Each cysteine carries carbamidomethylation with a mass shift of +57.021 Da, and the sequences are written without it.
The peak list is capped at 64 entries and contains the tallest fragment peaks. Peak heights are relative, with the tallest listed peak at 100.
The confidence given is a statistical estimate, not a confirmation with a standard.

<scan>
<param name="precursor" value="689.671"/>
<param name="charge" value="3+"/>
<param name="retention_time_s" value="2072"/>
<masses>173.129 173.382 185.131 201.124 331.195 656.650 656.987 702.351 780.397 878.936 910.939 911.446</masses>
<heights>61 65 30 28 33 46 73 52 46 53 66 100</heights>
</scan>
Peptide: VFGGM[Oxidation]GVAVLSTSHGLM[Oxidation]TDR, probability 0.60
Neutral mass: 2065.991 Da
Labelled peaks:
mz,ion
702.351,y13++
780.397,y15++
910.939,y18++
656.650,y19+++
878.936,y18-CH4SO++
656.987,y19+++ iso1
911.446,y18++ iso1

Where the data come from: Source species: Ferrimicrobium acidiphilum DSM 19497. Experimental condition: strain: DSM 19497; material: cells. Digestion protease: trypsin. The mass spectrometer used was Orbitrap Fusion, with HCD as the fragmentation method.